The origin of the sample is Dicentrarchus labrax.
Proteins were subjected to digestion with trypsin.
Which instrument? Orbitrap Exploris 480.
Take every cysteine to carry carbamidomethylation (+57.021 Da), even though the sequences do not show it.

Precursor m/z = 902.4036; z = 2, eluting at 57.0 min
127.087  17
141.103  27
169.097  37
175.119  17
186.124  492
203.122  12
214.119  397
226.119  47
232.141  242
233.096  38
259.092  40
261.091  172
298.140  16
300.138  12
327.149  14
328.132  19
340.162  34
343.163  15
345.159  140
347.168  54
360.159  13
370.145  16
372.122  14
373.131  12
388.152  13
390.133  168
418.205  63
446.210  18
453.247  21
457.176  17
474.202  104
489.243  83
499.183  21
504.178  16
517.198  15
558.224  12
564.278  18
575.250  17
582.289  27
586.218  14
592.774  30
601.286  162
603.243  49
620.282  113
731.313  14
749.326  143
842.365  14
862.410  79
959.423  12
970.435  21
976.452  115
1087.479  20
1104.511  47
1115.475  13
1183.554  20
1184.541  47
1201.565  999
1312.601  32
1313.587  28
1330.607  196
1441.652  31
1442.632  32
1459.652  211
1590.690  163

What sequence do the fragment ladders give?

Precursor at m/z 902.4036 and 2+, hence neutral mass 1802.793 Da.

Take water plus a proton (19.018) as the start and read the y series from the C-terminus:
y1 175.119: +156.101 = R
y2 232.141: +57.022 = G
y3 347.168: +115.027 = D
y4 418.205: +71.037 = A
y5 489.243: +71.038 = A
y6 620.282: +131.039 = M
y7 749.326: +129.044 = E
y8 862.410: +113.084 = L/I
y9 976.452: +114.042 = N
y10 1104.511: +128.059 = Q
y11 1201.565: +97.054 = P
y12 1330.607: +129.042 = E
y13 1459.652: +129.045 = E
y14 1590.690: +131.038 = M
From the end of the y ladder to the whole peptide (MH+): 213.11 = a gap (could be G + R, or N + V, in either order)

Starting from a proton (1.007), the b series reads from the N-terminus:
b2 214.119: +213.112 = a gap (could be G + R, or N + V, in either order)
b3 345.159: +131.040 = M
b4 474.202: +129.043 = E
b5 603.243: +129.041 = E

From these steps alone: <gap 213.112>MEEPQNLEMAADGR. L = Leu or Ile.

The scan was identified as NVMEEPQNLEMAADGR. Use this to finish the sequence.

NV weighs 213.111, for the gap of 213.112.
Total: 1802.793 Da calculated, 1802.793 Da from the precursor.

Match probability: 99%
Assigned peaks: 1201.565 = y11; 186.124 = a2; 214.119 = b2; 232.141 = y2; 1459.652 = y13; 1330.607 = y12; 261.091 = int(ME); 390.133 = int(MEE); 1590.690 = y14; 601.286 = y11^2; 749.326 = y7; 345.159 = b3; 976.452 = y9; 620.282 = y6; 474.202 = b4; 489.243 = y5; 862.410 = y8; 418.205 = y4; 347.168 = y3; 603.243 = b5; 1104.511 = y10; 226.119 = int(PQ); 259.092 = int(EE); 233.096 = int(ME-28); 340.162 = int(PQN); 1312.601 = y12-18; 1442.632 = y13-17; 592.774 = y11-17^2; 1313.587 = y12-17; 582.289 = int(PQNLE); 453.247 = int(PQNL); 1087.479 = y10-17; 1183.554 = y11-18; 328.132 = b3-17; 446.210 = a4; 175.119 = y1; 575.250 = a5; 457.176 = b4-17; 731.313 = y7-18; 327.149 = b3-18; 586.218 = b5-17; 372.122 = int(MEE-18); 360.159 = int(VME); 959.423 = y9-17